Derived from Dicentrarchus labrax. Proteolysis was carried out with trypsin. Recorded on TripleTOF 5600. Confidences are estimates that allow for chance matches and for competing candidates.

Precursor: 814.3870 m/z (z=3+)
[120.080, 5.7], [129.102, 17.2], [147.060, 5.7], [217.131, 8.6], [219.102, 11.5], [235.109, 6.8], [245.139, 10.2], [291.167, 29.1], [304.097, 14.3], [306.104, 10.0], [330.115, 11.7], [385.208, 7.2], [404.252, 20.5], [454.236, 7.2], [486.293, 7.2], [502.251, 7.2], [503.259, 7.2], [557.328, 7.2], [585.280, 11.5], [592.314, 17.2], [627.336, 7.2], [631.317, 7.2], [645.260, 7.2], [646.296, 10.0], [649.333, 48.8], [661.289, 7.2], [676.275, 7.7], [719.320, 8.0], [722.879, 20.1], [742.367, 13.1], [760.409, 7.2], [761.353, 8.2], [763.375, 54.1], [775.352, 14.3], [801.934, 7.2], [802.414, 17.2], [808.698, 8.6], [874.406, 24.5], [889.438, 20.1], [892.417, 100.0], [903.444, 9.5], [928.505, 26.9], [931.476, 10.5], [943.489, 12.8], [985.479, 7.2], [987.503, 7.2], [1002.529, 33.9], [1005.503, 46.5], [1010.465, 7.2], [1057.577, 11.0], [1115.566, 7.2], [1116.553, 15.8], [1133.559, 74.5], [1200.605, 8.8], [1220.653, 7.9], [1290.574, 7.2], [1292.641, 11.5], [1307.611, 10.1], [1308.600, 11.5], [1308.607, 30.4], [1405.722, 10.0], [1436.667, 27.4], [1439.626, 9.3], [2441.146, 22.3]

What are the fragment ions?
[(120.080, "imm(F)"), (129.102, "y1-H2O"), (291.167, "y3"), (304.097, "int(C[Propionamide]E)"), (404.252, "y4"), (503.259, "y10 2+"), (592.314, "y6"), (627.336, "b6"), (631.317, "y7-H2O"), (646.296, "y12-NH3 2+"), (649.333, "y7"), (742.367, "b7"), (763.375, "y8"), (808.698, "prec-NH3 3+"), (874.406, "y9-H2O"), (889.438, "b8"), (892.417, "y9"), (985.479, "b9-NH3"), (987.503, "y10-H2O"), (1002.529, "b9"), (1005.503, "y10"), (1010.465, "b18-H2O 2+"), (1115.566, "b10-H2O"), (1116.553, "b10-NH3"), (1133.559, "b10"), (1290.574, "b11-NH3"), (1307.611, "b11"), (1308.600, "y12"), (1436.667, "b12"), (1439.626, "y13"), (2441.146, "prec")]

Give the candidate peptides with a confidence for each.
- VKDIGNDFLMC[Propionamide]EIENGGMLGSK: firm

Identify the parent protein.
Pyruvate kinase (A0A8C4F6F0), residues 232 to 253 (not unique: other genes encoding it, 8).

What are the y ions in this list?
y3, y4, y6, y7, y8, y9, y10, y12 and y13.

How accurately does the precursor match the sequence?
The theoretical value, m/z 814.3885, yields a relative error of -1.8 ppm.